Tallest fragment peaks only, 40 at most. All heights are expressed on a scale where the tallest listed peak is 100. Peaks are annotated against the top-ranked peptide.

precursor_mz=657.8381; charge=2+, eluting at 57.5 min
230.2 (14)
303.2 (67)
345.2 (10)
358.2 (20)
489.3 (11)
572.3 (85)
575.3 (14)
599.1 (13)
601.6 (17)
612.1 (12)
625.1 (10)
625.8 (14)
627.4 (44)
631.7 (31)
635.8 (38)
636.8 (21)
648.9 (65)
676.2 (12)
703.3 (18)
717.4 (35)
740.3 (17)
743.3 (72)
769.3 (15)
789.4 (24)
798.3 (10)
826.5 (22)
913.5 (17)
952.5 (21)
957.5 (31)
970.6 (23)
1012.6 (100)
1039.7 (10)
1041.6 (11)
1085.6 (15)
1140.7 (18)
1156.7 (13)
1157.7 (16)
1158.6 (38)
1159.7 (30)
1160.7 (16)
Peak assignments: y2 = 303.2, y5 = 612.1, y6 = 743.3, b4 = 572.3, b5 = 703.3, b8 = 1012.6, b9 = 1140.7, precursor-H2O++ = 648.9
Proposed peptide: (+229.16)-AVGDMPPDQR
Match confidence: 0.90
Elemental formula: C52[13C]4H92N15[15N]O18S
Calculated monoisotopic mass: 1313.6601 Da
Precursor mass error: +1.2 ppm
Backbone bonds with an ion: 4 of 9
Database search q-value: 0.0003
Protein: Uncharacterized protein (PAPYR_8664, A0ABQ8UA89)
Species: Paratrimastix pyriformis
Stretches of unproven order: A1-D4, P6-D8

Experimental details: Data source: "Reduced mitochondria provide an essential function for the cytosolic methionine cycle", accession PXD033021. Taxonomy: Paratrimastix pyriformis. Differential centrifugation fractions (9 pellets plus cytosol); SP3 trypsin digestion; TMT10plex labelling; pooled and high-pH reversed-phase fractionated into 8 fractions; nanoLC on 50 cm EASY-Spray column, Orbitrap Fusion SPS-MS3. The sample: material: cells; tmt channels: differential centrifugation subcellular fractions (LOPIT). Proteolysis was carried out with trypsin. Acquisition details: instrument Orbitrap Fusion, fragmentation CID. Fragment m/z values are accurate only to about 0.5.